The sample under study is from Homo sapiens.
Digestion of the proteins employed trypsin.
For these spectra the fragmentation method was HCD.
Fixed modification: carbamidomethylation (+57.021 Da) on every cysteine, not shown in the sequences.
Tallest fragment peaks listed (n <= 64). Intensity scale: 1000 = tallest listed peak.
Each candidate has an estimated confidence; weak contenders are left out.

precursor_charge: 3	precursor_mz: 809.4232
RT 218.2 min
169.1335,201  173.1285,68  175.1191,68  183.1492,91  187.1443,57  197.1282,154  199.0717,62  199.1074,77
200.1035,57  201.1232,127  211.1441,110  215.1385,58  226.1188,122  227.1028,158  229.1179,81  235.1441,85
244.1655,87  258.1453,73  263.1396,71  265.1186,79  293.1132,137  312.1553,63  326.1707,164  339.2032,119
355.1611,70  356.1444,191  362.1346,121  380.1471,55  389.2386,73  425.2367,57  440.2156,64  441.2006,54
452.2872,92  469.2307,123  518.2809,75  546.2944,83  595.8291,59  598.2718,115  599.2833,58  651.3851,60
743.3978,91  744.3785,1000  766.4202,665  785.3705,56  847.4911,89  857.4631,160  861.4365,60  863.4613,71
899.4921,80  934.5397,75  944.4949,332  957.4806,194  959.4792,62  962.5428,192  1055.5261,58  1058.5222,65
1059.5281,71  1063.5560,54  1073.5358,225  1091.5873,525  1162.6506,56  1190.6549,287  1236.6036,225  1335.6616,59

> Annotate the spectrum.
389.2386 y3 +LQ[+0.9840]K | 518.2809 y4 +E | 744.3785 y6 +PE | 857.4631 y7 +L | 944.4949 y8 +S | 1073.5358 y9 +E | 1236.6036 y10 +Y | 1335.6616 y11 +V | 651.3851 b7 | 766.4202 b8 +D | 863.4613 b9 +P | 962.5428 b10 +V | 1091.5873 b11 +E | 546.2944 b11++ | 1190.6549 b12 +V | 595.8291 b12++ | 258.1453 y2-H2O | 1055.5261 y9-H2O | 1162.6506 a12 | 169.1335 int. PV-CO | 173.1285 int. SL-CO | 183.1492 int. LP-CO | 197.1282 int. PV | 199.1074 int. PE-CO | 201.1232 int. SL | 211.1441 int. LP | 227.1028 int. PE | 229.1179 int. LD | 235.1441 int. VY-CO | 263.1396 int. VY | 265.1186 int. YE-CO | 293.1132 int. YE | 312.1553 int. DPV | 326.1707 int. LDP | 356.1444 int. PEE | 362.1346 int. YES-H2O | 380.1471 int. YES | 425.2367 int. LDPV | 440.2156 int. PGGLD | 441.2006 int. DPVE | 469.2307 int. LPEE | 598.2718 int. PEELQ[+0.9840]

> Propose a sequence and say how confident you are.
RLGPGGLDPVEVYESLPEELQ[+0.9840]K (confidence 99%)

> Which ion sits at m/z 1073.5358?
Ion: y9. m/z: 1073.5358. Corresponds to the last 9 residues (ESLPEELQK), charge 1+.

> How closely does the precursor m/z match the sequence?
The deviation from the calculated m/z of 809.4198 is +4.2 ppm.

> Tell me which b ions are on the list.
b7, b8, b9, b10, b11 and b12.

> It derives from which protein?
Hsp90 co-chaperone Cdc37 (CDC37, Q16543), residues 286 to 307.